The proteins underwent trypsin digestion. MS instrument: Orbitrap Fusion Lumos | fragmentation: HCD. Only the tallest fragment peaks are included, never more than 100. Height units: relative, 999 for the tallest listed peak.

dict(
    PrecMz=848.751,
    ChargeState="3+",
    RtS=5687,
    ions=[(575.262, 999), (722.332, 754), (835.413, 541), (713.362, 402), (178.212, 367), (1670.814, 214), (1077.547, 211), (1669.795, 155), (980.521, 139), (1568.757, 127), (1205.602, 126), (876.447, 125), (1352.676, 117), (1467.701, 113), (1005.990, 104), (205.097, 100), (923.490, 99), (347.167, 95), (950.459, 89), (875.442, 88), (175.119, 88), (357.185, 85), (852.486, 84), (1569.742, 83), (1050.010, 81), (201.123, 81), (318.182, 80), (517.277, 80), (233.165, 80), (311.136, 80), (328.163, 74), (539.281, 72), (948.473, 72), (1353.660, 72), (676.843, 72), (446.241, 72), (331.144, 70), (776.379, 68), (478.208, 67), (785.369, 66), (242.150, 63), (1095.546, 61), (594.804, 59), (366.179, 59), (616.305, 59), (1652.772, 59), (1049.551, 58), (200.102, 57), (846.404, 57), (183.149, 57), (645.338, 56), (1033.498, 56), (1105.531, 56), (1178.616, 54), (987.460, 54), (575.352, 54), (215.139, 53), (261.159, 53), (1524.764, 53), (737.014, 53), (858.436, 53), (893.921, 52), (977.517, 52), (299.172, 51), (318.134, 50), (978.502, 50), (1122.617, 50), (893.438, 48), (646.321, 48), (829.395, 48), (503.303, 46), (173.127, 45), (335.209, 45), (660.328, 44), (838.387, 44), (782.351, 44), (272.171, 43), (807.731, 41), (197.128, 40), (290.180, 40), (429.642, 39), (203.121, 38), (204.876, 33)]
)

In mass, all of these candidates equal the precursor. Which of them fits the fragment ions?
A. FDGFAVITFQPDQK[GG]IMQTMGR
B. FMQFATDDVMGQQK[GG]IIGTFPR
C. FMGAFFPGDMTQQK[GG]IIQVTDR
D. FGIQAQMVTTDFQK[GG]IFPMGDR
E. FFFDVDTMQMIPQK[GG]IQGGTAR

Option D. Match counts for b and y ions: 1 for A, 2 for B, 2 for C, 23 for D and 1 for E.

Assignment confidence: 99%
Peaks accounted for:
y(5)	575.26
y(6)	722.33
y(7)	835.41
b(10)	1077.55
y(13)	1669.80
y(12)	1568.76
y(9)	1205.60
y(10)	1352.68
b(13)	1467.70
b(2)	205.10
y(3)	347.17
y(15)^2+	950.46
b(8)	875.44
y(1)	175.12
y(17)^2+	1050.01
internal VT	201.12
b(3)	318.18
b(5)	517.28
internal IF-CO	233.17
internal QAQ	328.16
y(8)^2+	539.28
y(10)^2+	676.84
b(4)	446.24
internal AQM	331.14
b(7)	776.38
y(4)	478.21
internal IQ	242.15
y(9)-NH3^2+	594.80
y(13)-NH3	1652.77
a(10)	1049.55
internal QA	200.10
b(14)-H2O^2+	846.40
b(6)	645.34
y(18)-NH3^2+	1105.53
internal IF	261.16
internal GIQ	299.17
internal VT-CO	173.13